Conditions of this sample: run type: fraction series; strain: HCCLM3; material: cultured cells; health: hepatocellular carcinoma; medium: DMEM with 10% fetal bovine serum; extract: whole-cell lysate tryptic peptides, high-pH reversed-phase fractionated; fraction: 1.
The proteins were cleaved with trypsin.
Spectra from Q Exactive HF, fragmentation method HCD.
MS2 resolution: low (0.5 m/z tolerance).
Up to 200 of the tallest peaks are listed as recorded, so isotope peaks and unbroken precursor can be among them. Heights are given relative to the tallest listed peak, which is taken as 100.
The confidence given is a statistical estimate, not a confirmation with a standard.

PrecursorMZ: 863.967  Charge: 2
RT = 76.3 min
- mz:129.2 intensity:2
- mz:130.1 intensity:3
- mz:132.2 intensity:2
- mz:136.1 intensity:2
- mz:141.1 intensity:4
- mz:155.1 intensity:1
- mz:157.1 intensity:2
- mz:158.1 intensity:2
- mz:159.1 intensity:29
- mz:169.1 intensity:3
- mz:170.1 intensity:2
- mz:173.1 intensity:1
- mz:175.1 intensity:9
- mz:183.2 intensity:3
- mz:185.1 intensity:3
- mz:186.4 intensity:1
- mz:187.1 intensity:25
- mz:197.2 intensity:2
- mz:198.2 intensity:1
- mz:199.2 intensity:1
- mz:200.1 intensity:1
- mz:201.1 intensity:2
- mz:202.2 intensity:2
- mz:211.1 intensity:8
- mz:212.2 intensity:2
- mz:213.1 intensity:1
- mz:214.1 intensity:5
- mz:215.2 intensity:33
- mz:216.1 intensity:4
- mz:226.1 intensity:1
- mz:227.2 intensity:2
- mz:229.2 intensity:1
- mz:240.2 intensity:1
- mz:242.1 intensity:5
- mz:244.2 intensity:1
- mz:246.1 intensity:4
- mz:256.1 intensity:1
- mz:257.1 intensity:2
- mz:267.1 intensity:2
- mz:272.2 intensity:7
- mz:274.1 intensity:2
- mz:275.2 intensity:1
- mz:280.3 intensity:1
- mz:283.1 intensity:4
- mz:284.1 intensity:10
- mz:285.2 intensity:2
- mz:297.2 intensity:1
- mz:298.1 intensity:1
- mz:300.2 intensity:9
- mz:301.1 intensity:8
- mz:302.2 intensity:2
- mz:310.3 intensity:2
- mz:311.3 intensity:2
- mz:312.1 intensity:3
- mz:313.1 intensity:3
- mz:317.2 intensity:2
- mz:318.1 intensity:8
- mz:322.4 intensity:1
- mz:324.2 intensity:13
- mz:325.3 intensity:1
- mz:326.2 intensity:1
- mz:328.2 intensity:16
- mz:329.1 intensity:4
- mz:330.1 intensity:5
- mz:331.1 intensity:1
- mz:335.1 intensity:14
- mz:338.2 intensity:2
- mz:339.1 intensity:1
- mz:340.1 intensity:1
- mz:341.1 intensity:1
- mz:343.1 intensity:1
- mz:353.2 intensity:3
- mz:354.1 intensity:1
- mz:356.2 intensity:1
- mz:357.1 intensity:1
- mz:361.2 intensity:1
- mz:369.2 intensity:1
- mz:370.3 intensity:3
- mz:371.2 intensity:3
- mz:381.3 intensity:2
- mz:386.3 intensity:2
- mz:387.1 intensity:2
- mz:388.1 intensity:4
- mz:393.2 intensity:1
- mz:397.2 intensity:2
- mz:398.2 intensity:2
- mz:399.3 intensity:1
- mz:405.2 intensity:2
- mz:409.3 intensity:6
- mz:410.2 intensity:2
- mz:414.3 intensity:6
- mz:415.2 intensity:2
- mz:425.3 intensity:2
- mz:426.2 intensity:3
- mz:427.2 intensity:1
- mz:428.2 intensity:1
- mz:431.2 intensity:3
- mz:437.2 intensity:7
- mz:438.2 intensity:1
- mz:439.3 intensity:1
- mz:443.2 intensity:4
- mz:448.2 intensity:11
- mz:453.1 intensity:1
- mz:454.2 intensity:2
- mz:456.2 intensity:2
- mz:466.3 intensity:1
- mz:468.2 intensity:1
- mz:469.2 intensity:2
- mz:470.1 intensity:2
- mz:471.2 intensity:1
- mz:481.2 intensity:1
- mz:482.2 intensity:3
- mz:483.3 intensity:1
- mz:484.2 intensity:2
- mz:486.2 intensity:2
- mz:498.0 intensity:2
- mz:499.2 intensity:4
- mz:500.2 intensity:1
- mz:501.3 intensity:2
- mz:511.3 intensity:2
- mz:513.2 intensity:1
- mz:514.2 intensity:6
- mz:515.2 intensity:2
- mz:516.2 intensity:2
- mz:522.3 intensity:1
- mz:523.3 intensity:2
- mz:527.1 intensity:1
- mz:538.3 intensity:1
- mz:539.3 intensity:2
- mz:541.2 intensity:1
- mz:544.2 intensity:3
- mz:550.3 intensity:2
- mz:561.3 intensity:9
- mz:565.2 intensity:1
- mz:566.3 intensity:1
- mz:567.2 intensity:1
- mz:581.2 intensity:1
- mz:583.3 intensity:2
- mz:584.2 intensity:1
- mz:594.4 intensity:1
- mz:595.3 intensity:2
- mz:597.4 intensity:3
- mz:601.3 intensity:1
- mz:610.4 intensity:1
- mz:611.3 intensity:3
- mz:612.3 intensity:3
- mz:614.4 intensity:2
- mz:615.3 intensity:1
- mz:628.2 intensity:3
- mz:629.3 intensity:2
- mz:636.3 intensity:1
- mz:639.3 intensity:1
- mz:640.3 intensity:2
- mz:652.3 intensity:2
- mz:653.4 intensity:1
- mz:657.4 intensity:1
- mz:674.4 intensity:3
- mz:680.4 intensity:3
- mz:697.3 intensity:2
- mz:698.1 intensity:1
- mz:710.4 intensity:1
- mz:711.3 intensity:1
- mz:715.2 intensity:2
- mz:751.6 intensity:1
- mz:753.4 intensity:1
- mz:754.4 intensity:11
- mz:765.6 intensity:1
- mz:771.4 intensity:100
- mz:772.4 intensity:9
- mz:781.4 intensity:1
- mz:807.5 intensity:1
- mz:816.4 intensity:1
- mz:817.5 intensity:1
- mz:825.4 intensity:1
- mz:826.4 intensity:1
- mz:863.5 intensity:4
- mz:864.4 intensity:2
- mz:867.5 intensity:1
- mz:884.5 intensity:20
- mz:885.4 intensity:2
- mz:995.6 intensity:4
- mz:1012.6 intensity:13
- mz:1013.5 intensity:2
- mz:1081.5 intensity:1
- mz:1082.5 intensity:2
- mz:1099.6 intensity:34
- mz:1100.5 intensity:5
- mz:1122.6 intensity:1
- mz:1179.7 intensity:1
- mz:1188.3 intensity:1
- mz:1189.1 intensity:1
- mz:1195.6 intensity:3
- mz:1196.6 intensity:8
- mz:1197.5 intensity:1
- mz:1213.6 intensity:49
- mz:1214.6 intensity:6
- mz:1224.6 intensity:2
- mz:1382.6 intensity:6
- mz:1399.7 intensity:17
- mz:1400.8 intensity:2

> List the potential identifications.
DVLWNSQIPLLIC[Carbamidomethyl]R - 0.99

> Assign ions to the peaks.
159.1 [immonium W], 175.1 [y1], 187.1 [a2], 197.2 [b2-H2O], 215.2 [b2], 300.2 [a3], 318.1 [y2-NH3], 328.2 [b3], 335.1 [y2], 431.2 [y3-NH3], 448.2 [y3], 514.2 [b4], 515.2 [b4 M+1], 544.2 [y4-NH3], 561.3 [y4], 611.3 [b5-NH3], 628.2 [b5], 674.4 [y5], 715.2 [b6], 754.4 [y6-NH3], 771.4 [y6], 772.4 [y6 M+1], 884.5 [y7], 885.4 [y7 M+1], 995.6 [y8-NH3], 1012.6 [y8], 1013.5 [y8 M+1], 1099.6 [y9], 1100.5 [y9 M+1], 1195.6 [y10-H2O], 1196.6 [y10-NH3], 1197.5 [y10-NH3 M+1], 1213.6 [y10], 1214.6 [y10 M+1], 1382.6 [y11-NH3], 1399.7 [y11], 1400.8 [y11 M+1]

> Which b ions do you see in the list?
b2, b3, b4, b5 and b6.

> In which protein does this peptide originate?
NEDD8-activating enzyme E1 regulatory subunit (NAE1, Q13564), residues 141 to 154.

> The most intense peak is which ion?
The peak at m/z 771.4 is y6: the last 6 residues (PLLICR), charge 1+.